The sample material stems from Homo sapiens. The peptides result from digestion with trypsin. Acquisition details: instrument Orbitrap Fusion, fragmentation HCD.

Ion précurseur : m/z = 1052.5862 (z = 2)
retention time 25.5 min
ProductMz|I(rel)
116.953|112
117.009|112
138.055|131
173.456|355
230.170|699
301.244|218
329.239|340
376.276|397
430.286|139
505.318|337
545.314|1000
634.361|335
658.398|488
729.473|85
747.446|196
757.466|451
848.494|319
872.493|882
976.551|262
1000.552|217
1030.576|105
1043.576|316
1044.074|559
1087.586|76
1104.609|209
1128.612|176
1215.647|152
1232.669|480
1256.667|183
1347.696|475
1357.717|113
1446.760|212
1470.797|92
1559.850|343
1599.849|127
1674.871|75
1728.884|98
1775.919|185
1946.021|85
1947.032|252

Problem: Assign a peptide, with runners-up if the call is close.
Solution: [+229.1629]-VTDLVN[+0.9840]QQQTLEEK[+229.1629] - very strong

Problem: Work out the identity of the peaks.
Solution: {"230.170": "whole tag", "301.244": "a1", "329.239": "b1", "376.276": "y1", "430.286": "b2", "505.318": "y2", "545.314": "b3", "634.361": "y3", "658.398": "b4", "729.473": "a5", "747.446": "y4", "757.466": "b5", "848.494": "y5", "872.493": "b6", "976.551": "y6", "1000.552": "b7", "1043.576": "p-H2O^2", "1044.074": "p-NH3^2", "1087.586": "y7-NH3", "1104.609": "y7", "1128.612": "b8", "1215.647": "y8-NH3", "1232.669": "y8", "1256.667": "b9", "1347.696": "y9", "1357.717": "b10", "1446.760": "y10", "1470.797": "b11", "1559.850": "y11", "1599.849": "b12", "1674.871": "y12", "1728.884": "b13", "1775.919": "y13"}

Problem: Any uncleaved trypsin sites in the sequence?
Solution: Missed sites: 0.

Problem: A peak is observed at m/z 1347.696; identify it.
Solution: m/z 1347.696: y9, the last 9 residues (NQQQTLEEK), charge 1+.

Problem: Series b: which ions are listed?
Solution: b1, b2, b3, b4, b5, b6, b7, b8, b9, b10, b11, b12 and b13.